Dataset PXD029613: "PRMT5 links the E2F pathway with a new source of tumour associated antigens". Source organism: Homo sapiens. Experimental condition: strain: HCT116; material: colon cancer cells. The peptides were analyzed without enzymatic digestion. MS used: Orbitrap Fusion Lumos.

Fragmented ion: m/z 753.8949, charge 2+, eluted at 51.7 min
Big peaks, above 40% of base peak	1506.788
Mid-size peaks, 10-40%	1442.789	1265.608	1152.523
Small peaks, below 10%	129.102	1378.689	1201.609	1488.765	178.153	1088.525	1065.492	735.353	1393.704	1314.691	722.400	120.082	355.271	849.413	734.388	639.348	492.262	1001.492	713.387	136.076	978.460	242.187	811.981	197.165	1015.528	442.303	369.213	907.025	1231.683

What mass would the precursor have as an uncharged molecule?
First m/z − 1.00728, then × 2: 1505.775 Da.

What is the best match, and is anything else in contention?
KLLSSEDIEGM[Oxidation]RL
Reliability: 99%

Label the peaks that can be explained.
242.187 -> b2+, 355.271 -> b3+, 442.303 -> b4+, 492.262 -> y4+, 734.388 -> y6+, 849.413 -> y7+, 978.460 -> y8+, 1001.492 -> y9-CH4SO+, 1015.528 -> b9+, 1065.492 -> y9+, 1088.525 -> y10-CH4SO+, 1152.523 -> y10+, 1201.609 -> y11-CH4SO+, 1265.608 -> y11+, 1314.691 -> y12-CH4SO+, 1378.689 -> y12+, 1506.788 -> parent+

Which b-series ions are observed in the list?
b2, b3, b4 and b9.

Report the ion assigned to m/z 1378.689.
The identity of the m/z 1378.689 peak is y12+: the last 12 residues (LLSSEDIEGMRL), charge 1+.

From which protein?
Methionine aminopeptidase 1 (METAP1, P53582), residues 129 to 141.